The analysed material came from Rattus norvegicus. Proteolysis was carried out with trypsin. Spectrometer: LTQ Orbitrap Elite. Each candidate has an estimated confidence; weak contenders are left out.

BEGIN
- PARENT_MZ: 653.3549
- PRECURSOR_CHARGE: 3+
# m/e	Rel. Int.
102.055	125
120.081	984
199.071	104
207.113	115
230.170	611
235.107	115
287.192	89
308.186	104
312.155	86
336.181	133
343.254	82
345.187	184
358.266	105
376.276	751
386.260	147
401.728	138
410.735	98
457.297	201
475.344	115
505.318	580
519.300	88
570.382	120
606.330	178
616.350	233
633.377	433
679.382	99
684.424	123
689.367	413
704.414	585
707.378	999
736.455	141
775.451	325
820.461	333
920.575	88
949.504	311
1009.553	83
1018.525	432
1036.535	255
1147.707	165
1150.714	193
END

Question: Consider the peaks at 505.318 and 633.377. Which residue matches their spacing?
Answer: The step is 128.059; glutamine (Q) has residue mass 128.059 and matches it.

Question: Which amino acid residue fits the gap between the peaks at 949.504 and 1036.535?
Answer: The spacing comes out at 87.031. That corresponds to serine (S), residue mass 87.032.

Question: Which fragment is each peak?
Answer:
707.378 b5
120.081 imm F
376.276 y1
230.170 cleaved tag
704.414 y4
505.318 y2
633.377 y3
1018.525 b8-H2O
689.367 b5-H2O
820.461 b6
775.451 y5
949.504 b7
1036.535 b8
616.350 y3-NH3
606.330 b4
102.055 imm E
235.107 int SF
207.113 int SF-CO
358.266 y1-H2O
308.186 y3-H2O++
679.382 a5
519.300 b3
1009.553 y7

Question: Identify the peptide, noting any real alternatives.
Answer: [TMT6plex]-STTSTIESFAAQEK[TMT6plex]
How sure: 0.99

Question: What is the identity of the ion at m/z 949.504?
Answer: For m/z 949.504, the assignment is b7: the first 7 residues (STTSTIE), charge 1+.

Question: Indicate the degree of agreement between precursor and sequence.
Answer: We calculate m/z 653.3543, so the error is +1.0 ppm.